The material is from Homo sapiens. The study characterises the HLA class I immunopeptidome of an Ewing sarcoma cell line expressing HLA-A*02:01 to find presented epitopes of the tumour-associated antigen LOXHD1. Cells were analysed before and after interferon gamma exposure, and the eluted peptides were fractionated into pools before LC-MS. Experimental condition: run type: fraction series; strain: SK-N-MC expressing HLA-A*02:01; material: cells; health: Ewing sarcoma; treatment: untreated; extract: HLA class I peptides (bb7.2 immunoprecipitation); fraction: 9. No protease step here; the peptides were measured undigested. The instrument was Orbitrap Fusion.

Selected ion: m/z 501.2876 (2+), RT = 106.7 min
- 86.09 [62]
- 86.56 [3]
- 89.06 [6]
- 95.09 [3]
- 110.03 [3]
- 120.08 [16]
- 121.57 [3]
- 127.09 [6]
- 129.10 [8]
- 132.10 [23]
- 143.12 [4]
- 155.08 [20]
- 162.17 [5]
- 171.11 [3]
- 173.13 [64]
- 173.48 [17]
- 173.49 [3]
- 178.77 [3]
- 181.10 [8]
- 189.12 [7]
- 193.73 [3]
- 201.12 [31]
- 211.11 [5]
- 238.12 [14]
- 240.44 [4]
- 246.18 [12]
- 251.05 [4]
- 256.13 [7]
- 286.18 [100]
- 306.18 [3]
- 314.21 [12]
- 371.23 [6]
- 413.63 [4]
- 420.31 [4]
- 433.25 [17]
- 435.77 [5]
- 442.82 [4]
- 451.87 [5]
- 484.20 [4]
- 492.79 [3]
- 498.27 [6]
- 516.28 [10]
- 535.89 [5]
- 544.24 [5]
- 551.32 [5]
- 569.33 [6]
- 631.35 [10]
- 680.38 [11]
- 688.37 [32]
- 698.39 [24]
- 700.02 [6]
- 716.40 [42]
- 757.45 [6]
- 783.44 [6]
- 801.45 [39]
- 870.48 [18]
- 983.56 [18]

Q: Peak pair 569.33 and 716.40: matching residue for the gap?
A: The observed gap, 147.07, agrees with the residue mass of phenylalanine (F), 147.07.

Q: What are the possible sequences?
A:
  SLLGPTFPGL	confident

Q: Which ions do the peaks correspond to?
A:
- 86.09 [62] [?]
- 86.56 [3] [?]
- 89.06 [6] [?]
- 95.09 [3] [?]
- 110.03 [3] [?]
- 120.08 [16] [F immonium]
- 121.57 [3] [?]
- 127.09 [6] [internal GP-CO]
- 129.10 [8] [?]
- 132.10 [23] [y1+]
- 143.12 [4] [?]
- 155.08 [20] [internal GP]
- 162.17 [5] [?]
- 171.11 [3] [y2-H2O+]
- 173.13 [64] [a2+]
- 173.48 [17] [?]
- 173.49 [3] [?]
- 178.77 [3] [?]
- 181.10 [8] [?]
- 189.12 [7] [y2+]
- 193.73 [3] [?]
- 201.12 [31] [b2+]
- 211.11 [5] [?]
- 238.12 [14] [internal GPT-H2O]
- 240.44 [4] [?]
- 246.18 [12] [?]
- 251.05 [4] [?]
- 256.13 [7] [internal GPT]
- 286.18 [100] [y3+]
- 306.18 [3] [?]
- 314.21 [12] [b3+]
- 371.23 [6] [b4+]
- 413.63 [4] [?]
- 420.31 [4] [?]
- 433.25 [17] [y4+]
- 435.77 [5] [?]
- 442.82 [4] [?]
- 451.87 [5] [?]
- 484.20 [4] [?]
- 492.79 [3] [?]
- 498.27 [6] [?]
- 516.28 [10] [y5-H2O+]
- 535.89 [5] [?]
- 544.24 [5] [?]
- 551.32 [5] [b6-H2O+]
- 569.33 [6] [b6+]
- 631.35 [10] [y6+]
- 680.38 [11] [?]
- 688.37 [32] [y7+]
- 698.39 [24] [b7-H2O+]
- 700.02 [6] [?]
- 716.40 [42] [b7+]
- 757.45 [6] [?]
- 783.44 [6] [y8-H2O+]
- 801.45 [39] [y8+]
- 870.48 [18] [b9+]
- 983.56 [18] [?]

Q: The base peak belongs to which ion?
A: m/z 286.18 = y3+; the last 3 residues (PGL), charge 1+.

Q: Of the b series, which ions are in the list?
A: b2, b3, b4, b6, b7 and b9.

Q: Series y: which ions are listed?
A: y1, y2, y3, y4, y6, y7 and y8.

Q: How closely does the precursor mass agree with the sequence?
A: m/z calculated: 501.2869. Resulting error: +1.3 ppm.